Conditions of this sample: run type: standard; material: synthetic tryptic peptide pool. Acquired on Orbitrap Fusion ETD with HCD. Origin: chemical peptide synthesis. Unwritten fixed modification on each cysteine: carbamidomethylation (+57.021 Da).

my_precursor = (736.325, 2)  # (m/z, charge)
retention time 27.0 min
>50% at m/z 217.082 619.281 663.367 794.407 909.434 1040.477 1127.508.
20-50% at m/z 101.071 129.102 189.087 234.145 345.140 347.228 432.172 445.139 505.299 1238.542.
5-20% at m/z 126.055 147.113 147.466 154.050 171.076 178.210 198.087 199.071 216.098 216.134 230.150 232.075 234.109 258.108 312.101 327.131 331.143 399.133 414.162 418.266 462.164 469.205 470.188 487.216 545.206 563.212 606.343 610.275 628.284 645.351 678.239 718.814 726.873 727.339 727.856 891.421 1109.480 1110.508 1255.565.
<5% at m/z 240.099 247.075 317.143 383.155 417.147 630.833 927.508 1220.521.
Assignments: {"y1 +K": 147.113, "y2 +S": 234.145, "y3 +L": 347.228, "y4 +A": 418.266, "y5 +S": 505.299, "y6 +T": 606.343, "y7 +G": 663.367, "y8 +M": 794.407, "y9 +D": 909.434, "y10 +M": 1040.477, "y11 +S": 1127.508, "y12 +Q": 1255.565, "y12²⁺": 628.284, "b2 +SE": 217.082, "b3 +Q": 345.140, "b4 +S": 432.172, "b5 +M": 563.212, "b6 +D": 678.239, "y1-H2O": 129.102, "y2-H2O": 216.134, "y7-H2O": 645.351, "y9-H2O": 891.421, "y12-H2O²⁺": 619.281, "b2-H2O": 199.071, "b3-H2O": 327.131, "b4-H2O": 414.162, "b5-H2O": 545.206, "a2": 189.087, "a3": 317.143, "int QS-H2O": 198.087, "int QS": 216.098, "int EQ-H2O": 240.099, "int MD": 247.075, "int EQ": 258.108, "int QSMD": 462.164, "immonium Q": 101.071}
Assignment: SEQSMDMGTSALSK 0.99
Elemental formula: C57H98N16O25S2
Matched intensity: 83%
Bond coverage: 12 of 13
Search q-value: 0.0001
Measured neutral mass: 1470.635 Da
Order taken from the database: S1-E2